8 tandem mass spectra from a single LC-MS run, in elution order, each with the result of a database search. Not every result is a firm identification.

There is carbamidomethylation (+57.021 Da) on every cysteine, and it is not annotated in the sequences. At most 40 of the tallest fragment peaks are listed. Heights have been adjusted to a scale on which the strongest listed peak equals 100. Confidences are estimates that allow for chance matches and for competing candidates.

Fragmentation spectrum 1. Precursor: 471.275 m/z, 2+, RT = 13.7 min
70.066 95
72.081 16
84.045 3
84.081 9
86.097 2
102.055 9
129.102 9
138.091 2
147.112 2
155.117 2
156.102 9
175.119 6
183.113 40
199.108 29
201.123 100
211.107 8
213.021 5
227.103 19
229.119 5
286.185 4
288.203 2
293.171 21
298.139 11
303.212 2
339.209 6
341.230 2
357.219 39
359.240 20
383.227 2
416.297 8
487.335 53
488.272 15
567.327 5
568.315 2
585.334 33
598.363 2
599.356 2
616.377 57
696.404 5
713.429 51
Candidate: EVPEAIRK (95%)
PTMs: none | Backbone bonds with an ion: 6 of 7 | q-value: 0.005 | Order taken from the database: E1-V2
Peak identities: immonium P (70.066) | immonium V (72.081) | immonium E-H2O (84.045) | immonium K-NH3 (84.081) | immonium L/I (86.097) | a1 (102.055) | y1-H2O (129.102) | y1 (147.112) | int. PE-CO (199.108) | a2 (201.123) | b2-H2O (211.107) | int. PE (227.103) | b2 (229.119) | y2-NH3 (286.185) | int. PEA (298.139) | y2 (303.212) | int. AIR (341.230) | y6++ (357.219) | y3 (416.297) | y4 (487.335) | int. PEAIR (567.327) | y5-H2O (598.363) | y5-NH3 (599.356) | y5 (616.377) | y6-NH3 (696.404) | y6 (713.429)

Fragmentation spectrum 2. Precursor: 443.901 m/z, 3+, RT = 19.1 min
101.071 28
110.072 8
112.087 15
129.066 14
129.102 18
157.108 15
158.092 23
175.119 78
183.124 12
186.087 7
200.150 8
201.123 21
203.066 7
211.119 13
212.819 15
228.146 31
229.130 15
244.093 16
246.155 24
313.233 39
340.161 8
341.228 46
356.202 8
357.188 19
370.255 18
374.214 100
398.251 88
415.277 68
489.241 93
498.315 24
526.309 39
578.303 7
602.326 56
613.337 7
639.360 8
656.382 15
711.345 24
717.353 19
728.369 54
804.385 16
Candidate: unidentified

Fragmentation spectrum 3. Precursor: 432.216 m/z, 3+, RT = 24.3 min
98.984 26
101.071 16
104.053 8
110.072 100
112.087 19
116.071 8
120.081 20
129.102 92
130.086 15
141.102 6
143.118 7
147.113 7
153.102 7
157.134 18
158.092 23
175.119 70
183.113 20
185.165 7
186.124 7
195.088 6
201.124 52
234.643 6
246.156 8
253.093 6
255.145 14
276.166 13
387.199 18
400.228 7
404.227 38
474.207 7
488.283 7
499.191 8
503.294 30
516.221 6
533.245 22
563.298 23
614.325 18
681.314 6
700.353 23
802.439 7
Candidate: NFRDMQVQTR (95%)
PTMs: none | Backbone bonds with an ion: 5 of 9 | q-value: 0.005 | Order taken from the database: N1-D4, M5-Q6
Peak identities: immonium Q (101.071) | immonium M (104.053) | immonium R-NH3 (112.087) | immonium F (120.081) | y1-NH3 (158.092) | y1 (175.119) | y2 (276.166) | y3-NH3 (387.199) | y3 (404.227) | y4 (503.294) | b4-NH3 (516.221) | b4 (533.245) | y5-NH3 (614.325)

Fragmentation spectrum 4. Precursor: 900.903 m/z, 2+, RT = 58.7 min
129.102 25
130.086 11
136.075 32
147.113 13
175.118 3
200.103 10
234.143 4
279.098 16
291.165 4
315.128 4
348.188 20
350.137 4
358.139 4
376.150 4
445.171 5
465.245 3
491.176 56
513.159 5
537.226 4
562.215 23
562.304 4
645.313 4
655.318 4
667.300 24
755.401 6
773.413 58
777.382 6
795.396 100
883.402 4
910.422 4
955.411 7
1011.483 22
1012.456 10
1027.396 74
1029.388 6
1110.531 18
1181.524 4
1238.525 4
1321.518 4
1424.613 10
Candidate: not identified

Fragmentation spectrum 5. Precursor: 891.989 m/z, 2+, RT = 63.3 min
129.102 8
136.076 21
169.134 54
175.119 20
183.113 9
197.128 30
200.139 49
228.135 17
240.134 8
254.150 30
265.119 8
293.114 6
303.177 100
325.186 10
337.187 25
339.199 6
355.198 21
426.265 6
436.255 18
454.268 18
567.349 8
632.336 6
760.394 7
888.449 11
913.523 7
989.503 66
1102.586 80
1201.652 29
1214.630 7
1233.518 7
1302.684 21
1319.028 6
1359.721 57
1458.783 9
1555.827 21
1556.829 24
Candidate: unassigned

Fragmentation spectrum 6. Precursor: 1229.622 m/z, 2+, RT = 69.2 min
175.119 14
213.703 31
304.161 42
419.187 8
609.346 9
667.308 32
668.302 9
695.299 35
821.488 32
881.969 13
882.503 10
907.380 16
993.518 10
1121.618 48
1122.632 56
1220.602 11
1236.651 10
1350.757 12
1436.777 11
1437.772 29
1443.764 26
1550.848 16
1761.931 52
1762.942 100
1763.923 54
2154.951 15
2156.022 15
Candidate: no reliable match

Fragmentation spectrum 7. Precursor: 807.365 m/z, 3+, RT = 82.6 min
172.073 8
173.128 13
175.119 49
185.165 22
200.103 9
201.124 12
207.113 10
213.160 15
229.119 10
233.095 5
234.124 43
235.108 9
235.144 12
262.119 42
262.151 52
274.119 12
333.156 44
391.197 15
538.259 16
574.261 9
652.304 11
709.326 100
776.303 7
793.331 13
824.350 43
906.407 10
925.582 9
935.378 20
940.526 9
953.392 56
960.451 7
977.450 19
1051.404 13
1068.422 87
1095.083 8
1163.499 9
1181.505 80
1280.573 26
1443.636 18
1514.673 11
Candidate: no peptide assigned

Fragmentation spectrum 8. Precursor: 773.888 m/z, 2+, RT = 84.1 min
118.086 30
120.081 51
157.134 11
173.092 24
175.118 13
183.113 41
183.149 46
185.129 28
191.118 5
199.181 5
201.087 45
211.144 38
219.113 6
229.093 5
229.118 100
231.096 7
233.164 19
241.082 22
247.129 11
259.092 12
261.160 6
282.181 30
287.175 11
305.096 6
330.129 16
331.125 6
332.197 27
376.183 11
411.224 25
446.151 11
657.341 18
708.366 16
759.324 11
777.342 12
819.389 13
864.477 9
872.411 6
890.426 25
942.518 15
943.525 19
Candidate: IAFVDESGAPIAEEV (85%)
PTMs: none | Backbone bonds with an ion: 6 of 14 | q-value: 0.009 | Order taken from the database: I1-A2, V4-G8, P10-E13
Peak identities: y1 (118.086) | immonium F (120.081) | a2 (157.134) | b2 (185.129) | y2-H2O (229.118) | y2 (247.129) | int. API (282.181) | int. AEE (330.129) | b3 (332.197) | int. PIAE (411.224) | y6 (657.341) | b8 (819.389) | b9-H2O (872.411) | b9 (890.426)

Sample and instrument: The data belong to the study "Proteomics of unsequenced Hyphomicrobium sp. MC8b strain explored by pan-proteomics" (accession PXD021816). Source species: Hyphomicrobium sp. MC8b. Differential label-free shotgun proteomics of the unsequenced dichloromethane-degrading bacterium Hyphomicrobium sp. MC8b grown with dichloromethane or methanol as sole carbon source (five biological replicates each in the study), searched against a pan-proteome database of 13 Hyphomicrobium genomes. The aim was to identify proteins needed for dichloromethane degradation, notably the DcmA dehalogenase. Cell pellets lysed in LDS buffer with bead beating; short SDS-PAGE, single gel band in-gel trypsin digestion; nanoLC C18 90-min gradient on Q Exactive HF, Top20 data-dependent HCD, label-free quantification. Recorded for this sample: strain: MC8b; material: cells; medium: mineral minimal medium; time: exponential phase; genome: PRJEB40967. The peptides result from digestion with trypsin. For these measurements the instrument was Q Exactive HF.